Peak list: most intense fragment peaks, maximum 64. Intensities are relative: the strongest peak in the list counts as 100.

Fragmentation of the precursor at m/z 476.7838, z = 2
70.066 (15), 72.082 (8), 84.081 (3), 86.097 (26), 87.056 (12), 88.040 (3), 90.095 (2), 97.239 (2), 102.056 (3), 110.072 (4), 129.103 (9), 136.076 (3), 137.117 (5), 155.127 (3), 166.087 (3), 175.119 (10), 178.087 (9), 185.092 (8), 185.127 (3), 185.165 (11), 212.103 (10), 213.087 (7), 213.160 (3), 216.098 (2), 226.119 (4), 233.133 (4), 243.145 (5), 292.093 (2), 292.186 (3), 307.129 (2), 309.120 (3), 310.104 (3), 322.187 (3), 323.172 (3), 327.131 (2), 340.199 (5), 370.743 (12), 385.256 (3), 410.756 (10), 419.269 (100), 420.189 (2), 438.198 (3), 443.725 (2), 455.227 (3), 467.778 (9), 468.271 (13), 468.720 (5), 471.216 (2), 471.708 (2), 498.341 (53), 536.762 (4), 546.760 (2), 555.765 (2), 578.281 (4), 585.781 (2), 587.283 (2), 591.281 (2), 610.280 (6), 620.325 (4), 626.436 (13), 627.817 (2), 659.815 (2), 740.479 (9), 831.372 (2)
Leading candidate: DPNKPIIR
Confidence: high, 99%
PTMs: none | Bond coverage: 5 of 7 | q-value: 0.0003 | From protein: Eukaryotic translation initiation factor 3 subunit D-1 (eIF3d1, Q9VCK0) | Order not shown by the fragments: P5-I7
Identified fragments: 419.269 y7^2; 498.341 y4; 86.097 imm. L/I; 70.066 imm. P; 468.271 prec-NH3^2; 626.436 y5; 87.056 imm. N; 370.743 y6^2; 410.756 y7-NH3^2; 212.103 int. PN; 175.119 y1; 740.479 y6; 467.778 prec-H2O^2; 185.092 a2; 213.087 b2; 243.145 int. NK; 340.199 int. PNK; 309.120 b3-H2O; 438.198 b4-NH3; 310.104 b3-NH3; 455.227 b4; 84.081 imm. K-NH3; 88.040 a1; 327.131 b3

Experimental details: The specimen is from Drosophila melanogaster. The sample: strain: S2R+; material: cells; silac mix: Hakai knockdown (heavy) vs lacZ control knockdown (light), forward. The digest was prepared with trypsin. The mass spectrometer used was Q Exactive Plus, with HCD as the fragmentation method.